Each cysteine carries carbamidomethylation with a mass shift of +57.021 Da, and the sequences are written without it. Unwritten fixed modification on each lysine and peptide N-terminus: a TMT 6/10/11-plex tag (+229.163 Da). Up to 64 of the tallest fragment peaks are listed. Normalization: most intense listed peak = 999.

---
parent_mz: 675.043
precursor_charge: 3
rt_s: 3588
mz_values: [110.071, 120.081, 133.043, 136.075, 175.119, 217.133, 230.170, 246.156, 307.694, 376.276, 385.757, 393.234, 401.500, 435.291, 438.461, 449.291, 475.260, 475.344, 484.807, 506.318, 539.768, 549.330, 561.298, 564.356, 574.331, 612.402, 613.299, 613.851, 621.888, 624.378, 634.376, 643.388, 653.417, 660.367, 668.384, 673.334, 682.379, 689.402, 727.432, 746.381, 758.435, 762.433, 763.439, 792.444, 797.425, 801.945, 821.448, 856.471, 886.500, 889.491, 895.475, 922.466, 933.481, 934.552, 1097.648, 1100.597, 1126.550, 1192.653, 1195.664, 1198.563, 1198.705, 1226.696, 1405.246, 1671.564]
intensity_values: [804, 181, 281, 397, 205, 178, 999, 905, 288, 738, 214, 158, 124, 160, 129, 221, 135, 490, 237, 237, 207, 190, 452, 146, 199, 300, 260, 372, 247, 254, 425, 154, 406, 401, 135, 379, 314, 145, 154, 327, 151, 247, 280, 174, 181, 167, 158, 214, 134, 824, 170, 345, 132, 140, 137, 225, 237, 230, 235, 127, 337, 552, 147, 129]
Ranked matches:
* RLDALVAEEHVTVDAR (confidence 0.99)
Formula: C84[13C]4H148N25[15N]O28
Organism: Felis catus
Measured neutral mass: 2022.107 Da
What each peak is:
175.12: y1
246.16: y2
561.30: y5
660.37: y6
797.43: y7
1126.55: y10
307.69: b3²⁺
449.29: b6²⁺
484.81: b7²⁺
1097.65: b8
549.33: b8²⁺
1226.70: b9
613.85: b9²⁺
682.38: b10²⁺
889.49: b14²⁺
1198.71: a9
110.07: Imm-H
230.17: intact tag

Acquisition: Sample from Felis catus. Conditions of this sample: material: kidney medulla. Proteins were digested with trypsin. Acquired on Orbitrap Fusion Lumos.